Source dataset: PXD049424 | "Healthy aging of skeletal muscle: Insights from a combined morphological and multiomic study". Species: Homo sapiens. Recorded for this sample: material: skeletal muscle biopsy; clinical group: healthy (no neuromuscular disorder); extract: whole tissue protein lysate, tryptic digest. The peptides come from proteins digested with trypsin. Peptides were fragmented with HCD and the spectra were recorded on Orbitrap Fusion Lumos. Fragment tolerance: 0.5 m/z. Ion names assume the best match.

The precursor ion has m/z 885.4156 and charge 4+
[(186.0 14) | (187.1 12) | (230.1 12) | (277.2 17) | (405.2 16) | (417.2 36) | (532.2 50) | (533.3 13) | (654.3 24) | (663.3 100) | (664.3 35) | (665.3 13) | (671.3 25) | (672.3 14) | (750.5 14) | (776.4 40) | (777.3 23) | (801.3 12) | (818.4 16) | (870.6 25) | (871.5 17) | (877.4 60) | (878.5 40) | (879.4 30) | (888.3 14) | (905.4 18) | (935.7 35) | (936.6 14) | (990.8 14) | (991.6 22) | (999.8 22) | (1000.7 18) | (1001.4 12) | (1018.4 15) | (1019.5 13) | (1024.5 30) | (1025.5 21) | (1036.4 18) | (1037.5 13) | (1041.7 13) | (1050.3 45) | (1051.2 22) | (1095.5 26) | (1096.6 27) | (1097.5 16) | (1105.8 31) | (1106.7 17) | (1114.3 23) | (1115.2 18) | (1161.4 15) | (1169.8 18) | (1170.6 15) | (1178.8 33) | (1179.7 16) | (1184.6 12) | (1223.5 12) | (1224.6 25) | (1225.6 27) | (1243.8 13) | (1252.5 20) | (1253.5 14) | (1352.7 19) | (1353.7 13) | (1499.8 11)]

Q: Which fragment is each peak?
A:
mz,ion
417.2,y3
532.2,y4
663.3,y5
776.4,y6
877.4,y7
1024.5,y8
1095.5,y9
1224.6,y10
1352.7,y11
1499.8,y12
750.5,y12^2
935.7,y15^2
999.8,y16^2
1050.3,y17^2
1114.3,y18^2
1178.8,y19^2
1252.5,y20^2
186.0,b3
671.3,b8
818.4,b9
905.4,b10
1036.4,b11
654.3,b8-NH3
801.3,b9-NH3
888.3,b10-NH3
1018.4,b11-H2O
533.3,y4 iso1
664.3,y5 iso1
672.3,b8 iso1
777.3,y6 iso1
878.5,y7 iso1
1025.5,y8 iso1
1037.5,b11 iso1
1353.7,y11 iso1

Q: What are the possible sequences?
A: AGGANSNVFSMFEQTQIQEFKEAFTIMDQNR
Assignment confidence: 0.99

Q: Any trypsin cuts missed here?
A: 1, on the C-terminal side of K21.

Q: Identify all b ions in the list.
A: b3, b8, b9, b10 and b11.

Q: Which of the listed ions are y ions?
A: y3, y4, y5, y6, y7, y8, y9, y10, y11, y12, y15, y16, y17, y18, y19 and y20.

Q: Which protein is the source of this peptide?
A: Myosin regulatory light chain 2, ventricular/cardiac muscle isoform (MYL2, P10916), residues 10 to 40.